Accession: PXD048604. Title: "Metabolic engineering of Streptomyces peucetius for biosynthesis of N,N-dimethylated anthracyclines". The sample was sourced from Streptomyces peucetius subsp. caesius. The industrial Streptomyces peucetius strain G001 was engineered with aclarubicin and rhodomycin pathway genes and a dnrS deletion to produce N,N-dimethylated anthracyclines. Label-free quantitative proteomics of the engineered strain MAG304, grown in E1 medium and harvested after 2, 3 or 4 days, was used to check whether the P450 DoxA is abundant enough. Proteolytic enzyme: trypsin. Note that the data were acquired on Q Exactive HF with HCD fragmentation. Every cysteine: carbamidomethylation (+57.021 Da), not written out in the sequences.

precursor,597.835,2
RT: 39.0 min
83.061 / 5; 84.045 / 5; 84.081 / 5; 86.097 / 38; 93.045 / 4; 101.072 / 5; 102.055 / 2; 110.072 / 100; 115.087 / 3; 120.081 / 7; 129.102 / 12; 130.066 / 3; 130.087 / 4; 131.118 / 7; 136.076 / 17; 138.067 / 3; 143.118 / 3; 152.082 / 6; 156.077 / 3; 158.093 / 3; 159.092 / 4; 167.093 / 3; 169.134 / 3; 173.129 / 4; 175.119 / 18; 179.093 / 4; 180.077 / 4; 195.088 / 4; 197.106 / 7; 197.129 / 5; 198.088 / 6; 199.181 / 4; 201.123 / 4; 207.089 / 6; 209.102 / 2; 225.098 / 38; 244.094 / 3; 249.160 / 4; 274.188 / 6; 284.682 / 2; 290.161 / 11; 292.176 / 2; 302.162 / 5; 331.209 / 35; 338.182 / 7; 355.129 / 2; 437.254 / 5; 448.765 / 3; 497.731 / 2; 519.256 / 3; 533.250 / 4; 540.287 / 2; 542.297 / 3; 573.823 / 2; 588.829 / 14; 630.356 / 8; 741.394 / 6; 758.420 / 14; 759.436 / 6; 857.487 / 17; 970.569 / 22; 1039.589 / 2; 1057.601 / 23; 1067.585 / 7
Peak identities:
110.072,H immonium
225.098,b2
86.097,L/I immonium
331.209,y3
1057.601,y10
970.569,y9
175.119,y1
857.487,y8
758.420,y7
588.829,p-H2O^2
630.356,y6
338.182,b3
197.106,a2
274.188,y2
207.089,b2-H2O
741.394,y7-NH3
84.045,Q-NH3 immonium
437.254,b4
101.072,Q immonium
173.129,int. SL-CO
201.123,int. SL
158.093,y1-NH3
542.297,y5-NH3
1039.589,y10-H2O
Rank 1: HSLVQALDGVR
How sure: high, 99%
Modifications: none | Calculated mass: 1193.6517 Da | Bond coverage: 8 of 10 | Neutral mass: 1193.655 Da | Residues whose order the peaks leave open: A6-D8